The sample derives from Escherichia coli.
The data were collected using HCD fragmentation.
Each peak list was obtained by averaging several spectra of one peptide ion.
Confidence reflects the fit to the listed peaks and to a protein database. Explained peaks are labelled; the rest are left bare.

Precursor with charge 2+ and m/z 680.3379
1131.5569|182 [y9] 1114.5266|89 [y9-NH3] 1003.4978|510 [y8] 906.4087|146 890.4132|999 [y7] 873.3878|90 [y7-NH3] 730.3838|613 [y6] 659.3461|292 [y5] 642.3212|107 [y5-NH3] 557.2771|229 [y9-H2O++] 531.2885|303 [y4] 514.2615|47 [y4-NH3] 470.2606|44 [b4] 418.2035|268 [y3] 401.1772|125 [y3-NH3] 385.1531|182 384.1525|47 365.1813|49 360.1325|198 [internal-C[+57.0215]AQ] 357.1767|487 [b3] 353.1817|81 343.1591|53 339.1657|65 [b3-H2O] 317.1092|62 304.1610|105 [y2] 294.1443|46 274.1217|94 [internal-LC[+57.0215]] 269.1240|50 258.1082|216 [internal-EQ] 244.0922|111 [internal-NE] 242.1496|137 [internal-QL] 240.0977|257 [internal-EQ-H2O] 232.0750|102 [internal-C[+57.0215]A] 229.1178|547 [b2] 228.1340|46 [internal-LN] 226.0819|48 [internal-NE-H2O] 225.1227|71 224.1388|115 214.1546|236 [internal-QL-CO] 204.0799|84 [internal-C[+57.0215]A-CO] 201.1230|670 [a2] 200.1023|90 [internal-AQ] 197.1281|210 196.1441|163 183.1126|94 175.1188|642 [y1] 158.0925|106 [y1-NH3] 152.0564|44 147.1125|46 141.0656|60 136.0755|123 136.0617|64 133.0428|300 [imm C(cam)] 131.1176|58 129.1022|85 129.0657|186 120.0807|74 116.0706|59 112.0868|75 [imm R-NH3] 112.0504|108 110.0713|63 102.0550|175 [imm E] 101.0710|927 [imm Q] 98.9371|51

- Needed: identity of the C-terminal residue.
  Arginine, R.

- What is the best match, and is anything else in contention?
  VEQLC[+57.0215]AQLNER [high, 99%]

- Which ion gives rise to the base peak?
  m/z 890.4132 corresponds to y7, i.e. the last 7 residues (CAQLNER), charge 1+.

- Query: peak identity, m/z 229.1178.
  That's b2 at m/z 229.1178, in other words the first 2 residues (VE), charge 1+.

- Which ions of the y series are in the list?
  y1, y2, y3, y4, y5, y6, y7, y8 and y9.